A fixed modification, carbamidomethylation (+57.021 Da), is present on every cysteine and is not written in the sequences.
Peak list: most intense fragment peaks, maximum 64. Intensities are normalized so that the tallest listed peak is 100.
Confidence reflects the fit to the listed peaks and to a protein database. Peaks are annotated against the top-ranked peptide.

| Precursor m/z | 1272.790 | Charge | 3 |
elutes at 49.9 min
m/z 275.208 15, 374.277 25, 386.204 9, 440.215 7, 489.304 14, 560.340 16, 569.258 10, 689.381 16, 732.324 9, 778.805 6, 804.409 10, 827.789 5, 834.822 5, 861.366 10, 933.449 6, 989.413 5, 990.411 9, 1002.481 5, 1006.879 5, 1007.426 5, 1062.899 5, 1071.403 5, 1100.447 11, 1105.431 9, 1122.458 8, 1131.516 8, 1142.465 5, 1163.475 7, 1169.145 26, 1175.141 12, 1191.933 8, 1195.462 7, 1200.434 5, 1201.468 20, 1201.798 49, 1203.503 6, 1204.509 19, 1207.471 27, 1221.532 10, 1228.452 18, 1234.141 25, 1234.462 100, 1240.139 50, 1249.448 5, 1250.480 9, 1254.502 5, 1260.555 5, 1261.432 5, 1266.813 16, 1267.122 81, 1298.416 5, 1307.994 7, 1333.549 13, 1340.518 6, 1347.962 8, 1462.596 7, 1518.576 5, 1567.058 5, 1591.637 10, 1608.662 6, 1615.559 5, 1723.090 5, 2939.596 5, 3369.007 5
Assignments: y2 = 275.208; y3 = 374.277; b3 = 386.204; b4-17 = 440.215; y4 = 489.304; y5 = 560.340; b5-17 = 569.258; y6 = 689.381; b6-17 = 732.324; y13-98^2 = 778.805; y7 = 804.409; y13^2 = 827.789; b7-17 = 861.366; y8 = 933.449; b8-18 = 989.413; b8-17 = 990.411; y9-98 = 1002.481; b8 = 1007.426; y9 = 1100.447; b9-17 = 1105.431; b9 = 1122.458; y10-98 = 1131.516; b10-18 = 1203.503; b10-17 = 1204.509; b10 = 1221.532; parent-98^3 = 1240.139; y20-98^2 = 1249.448; y11-98 = 1260.555; parent-17^3 = 1267.122; y20^2 = 1298.416; b11-17 = 1333.549; y11-18 = 1340.518; y21^2 = 1347.962; b12-17 = 1462.596; y25-98^2 = 1567.058; b13-17 = 1591.637; b13 = 1608.662; b26-98^2 = 1615.559
Interpretation: QKEAEYEEDVEEES(+79.97)EEES(+79.97)EEES(+79.97)EDEADVKK [probable]
Modified residues: phosphorylation on S14, phosphorylation on S18 and phosphorylation on S22
Calculated mass: 3815.3432 Da
Explained intensity: 54%
Bond coverage: 14 of 29
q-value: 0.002
Residues whose order the peaks leave open: Q1-E3, A4-E8, S14-E17, S18-E21

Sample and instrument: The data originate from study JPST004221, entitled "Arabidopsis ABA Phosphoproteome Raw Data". The sample comes from Arabidopsis thaliana. Recorded for this sample: strain: Col-0; genotype: wild type; material: root; treatment: abscisic acid (ABA); dose: 50 µM; time: 0 min; extract: phosphopeptide enrichment (HAMMOC). The proteins were cleaved with trypsin. Precursors were fragmented using HCD; instrument: Q Exactive.